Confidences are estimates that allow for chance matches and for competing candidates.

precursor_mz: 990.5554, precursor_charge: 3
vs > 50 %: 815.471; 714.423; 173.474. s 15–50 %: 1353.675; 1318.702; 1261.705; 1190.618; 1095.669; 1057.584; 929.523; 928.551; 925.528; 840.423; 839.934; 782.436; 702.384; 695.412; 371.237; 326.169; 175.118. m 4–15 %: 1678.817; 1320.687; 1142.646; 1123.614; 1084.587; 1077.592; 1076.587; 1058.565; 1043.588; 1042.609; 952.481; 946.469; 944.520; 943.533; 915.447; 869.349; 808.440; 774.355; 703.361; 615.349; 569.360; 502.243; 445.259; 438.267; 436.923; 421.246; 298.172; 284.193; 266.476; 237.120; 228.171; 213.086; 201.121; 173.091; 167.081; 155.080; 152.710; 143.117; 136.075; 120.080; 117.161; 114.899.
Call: AVLATLKPSTLPSVC[+57.0215]LGGFEITPPVVFR
Estimated probability: 0.90
PTMs: carbamidomethylation on C15
Formula: C138H225N33O37S
Calculated monoisotopic mass: 2968.6460 Da
Error: -0.5 ppm
Explained intensity: 28%
Residues whose order the peaks leave open: A1-L3, A4-L6, K7-L11, P12-L16, G17-F19, P23-V25, V26-F27
Assigned peaks: 815.471 y7; 714.423 y6; 1318.702 y12; 1095.669 b11; 1057.584 y9; 175.118 y1; 928.551 y8; 120.080 imm(F); 438.267 b5-H2O; 284.193 b3; 569.360 b6; 421.246 y3; 298.172 internal-LPS; 143.117 a2

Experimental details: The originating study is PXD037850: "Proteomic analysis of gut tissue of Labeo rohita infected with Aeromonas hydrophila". The analysed material came from Labeo rohita. Protease for the digest: trypsin. Fragmentation: HCD; instrument: Orbitrap Fusion.